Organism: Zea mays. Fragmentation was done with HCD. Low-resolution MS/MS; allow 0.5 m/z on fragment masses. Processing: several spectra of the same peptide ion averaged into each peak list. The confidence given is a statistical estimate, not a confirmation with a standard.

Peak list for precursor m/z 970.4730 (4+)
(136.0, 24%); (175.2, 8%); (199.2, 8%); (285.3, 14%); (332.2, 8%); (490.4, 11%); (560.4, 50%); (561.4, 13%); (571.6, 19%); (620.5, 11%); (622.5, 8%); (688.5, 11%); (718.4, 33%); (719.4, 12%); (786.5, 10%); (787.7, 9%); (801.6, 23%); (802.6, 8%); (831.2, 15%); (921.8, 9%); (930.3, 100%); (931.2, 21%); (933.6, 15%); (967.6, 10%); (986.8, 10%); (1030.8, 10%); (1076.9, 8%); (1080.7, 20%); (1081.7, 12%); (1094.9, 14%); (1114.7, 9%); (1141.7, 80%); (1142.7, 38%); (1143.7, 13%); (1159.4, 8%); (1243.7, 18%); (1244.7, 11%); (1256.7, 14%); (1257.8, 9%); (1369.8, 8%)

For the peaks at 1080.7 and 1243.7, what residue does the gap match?
The observed gap, 163.0, agrees with the residue mass of tyrosine (Y), 163.1.

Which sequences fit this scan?
FHPLYQFFYFDSVESLPTYQLDPQDLKPSNSR 0.99

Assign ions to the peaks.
{"175.2": "y1", "560.4": "y5", "688.5": "y6", "801.6": "y7", "1141.7": "y10", "571.6": "y10^2", "1256.7": "y11", "1369.8": "y12", "831.2": "y14^2", "930.3": "y16^2", "620.5": "y16^3", "986.8": "y17^2", "1094.9": "y19^2", "285.3": "b2", "786.5": "b6", "933.6": "b7", "1080.7": "b8", "1243.7": "b9", "622.5": "b9^2", "136.0": "Y immonium", "561.4": "y5 13C", "802.6": "y7 13C", "1081.7": "b8 13C", "1142.7": "y10 13C", "1244.7": "b9 13C", "1257.8": "y11 13C"}